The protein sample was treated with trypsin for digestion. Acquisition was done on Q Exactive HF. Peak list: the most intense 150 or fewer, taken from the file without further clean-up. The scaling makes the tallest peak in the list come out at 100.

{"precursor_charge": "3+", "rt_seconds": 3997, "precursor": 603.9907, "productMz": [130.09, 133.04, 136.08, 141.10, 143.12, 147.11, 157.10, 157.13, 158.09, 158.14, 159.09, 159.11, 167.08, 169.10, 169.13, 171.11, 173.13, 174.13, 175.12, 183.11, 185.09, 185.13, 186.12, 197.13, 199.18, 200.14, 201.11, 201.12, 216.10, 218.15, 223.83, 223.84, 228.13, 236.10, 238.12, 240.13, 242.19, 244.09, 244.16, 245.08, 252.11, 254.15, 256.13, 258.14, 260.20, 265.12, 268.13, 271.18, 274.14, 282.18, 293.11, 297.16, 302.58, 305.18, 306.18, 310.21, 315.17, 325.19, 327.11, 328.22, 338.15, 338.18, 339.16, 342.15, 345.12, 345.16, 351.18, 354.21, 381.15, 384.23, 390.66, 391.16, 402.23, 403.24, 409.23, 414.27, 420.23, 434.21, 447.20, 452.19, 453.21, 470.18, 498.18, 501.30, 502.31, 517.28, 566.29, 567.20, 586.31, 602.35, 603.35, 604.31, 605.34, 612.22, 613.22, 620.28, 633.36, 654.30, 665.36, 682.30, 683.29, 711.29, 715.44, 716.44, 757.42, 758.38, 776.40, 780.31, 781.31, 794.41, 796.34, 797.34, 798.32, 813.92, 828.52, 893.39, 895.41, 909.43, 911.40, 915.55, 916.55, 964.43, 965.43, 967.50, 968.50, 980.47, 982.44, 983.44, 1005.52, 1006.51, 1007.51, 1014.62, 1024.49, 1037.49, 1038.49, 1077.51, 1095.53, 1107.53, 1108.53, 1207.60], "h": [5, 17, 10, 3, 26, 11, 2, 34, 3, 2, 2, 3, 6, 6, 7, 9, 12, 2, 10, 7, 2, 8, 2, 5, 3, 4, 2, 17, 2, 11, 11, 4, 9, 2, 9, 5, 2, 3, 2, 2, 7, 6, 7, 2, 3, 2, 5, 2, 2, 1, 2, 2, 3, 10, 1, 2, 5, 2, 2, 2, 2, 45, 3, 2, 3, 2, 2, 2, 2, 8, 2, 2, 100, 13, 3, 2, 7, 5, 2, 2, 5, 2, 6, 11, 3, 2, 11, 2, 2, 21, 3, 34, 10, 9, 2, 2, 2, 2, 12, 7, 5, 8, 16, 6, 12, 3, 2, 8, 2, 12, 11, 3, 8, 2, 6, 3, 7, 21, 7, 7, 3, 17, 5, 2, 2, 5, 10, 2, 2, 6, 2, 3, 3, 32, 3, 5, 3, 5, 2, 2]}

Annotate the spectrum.
y1-NH3 (130.09), imm. C(cam) (133.04), y1 (147.11), internal PS-CO (157.10), a2 (157.13), a2 M+1 (158.14), internal PS-H2O (167.08), internal VP-CO (169.13), internal PS (185.09), b2 (185.13), internal VP (197.13), y2-H2O (200.14), y2-NH3 (201.12), y2 (218.15), internal PSA-H2O (238.12), internal HN (252.11), internal PSA (256.13), y3 (305.18), y3 M+1 (306.18), internal LLT-H2O (310.21), internal LLT (328.22), internal AEH (338.15), b3 (345.16), internal HNV (351.18), internal EHN (381.15), y4-H2O (384.23), y4 (402.23), y4 M+1 (403.24), internal AEHN (452.19), internal C[Carbamidomethyl]AEH (498.18), y5 (501.30), y5 M+1 (502.31), y6 (602.35), y6 M+1 (603.35), y12^2 (633.36), a6 (654.30), b6 (682.30), y7 (715.44), y7 M+1 (716.44), b7 (796.34), b7 M+1 (797.34), y8 (828.52), b8 (895.41), y9 (915.55), y9 M+1 (916.55), b9-H2O (964.43), b9-H2O M+1 (965.43), b9 (982.44), b9 M+1 (983.44), y10 (1014.62), b10-H2O (1077.51), b10 (1095.53)

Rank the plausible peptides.
ALC[Carbamidomethyl]AEHNVSLLTVPSAK
Reliability: 0.99
Likely interfering peptide: GLGADEVLDYR (2+, m/z 604.30): b2 (171.11), y1 (175.12), b3 (228.13), y2 (338.18), y3 (453.21), y4 (566.29), y5 (665.36), y6 (794.41), y7 (909.43), y8 (980.47), y9 (1037.49)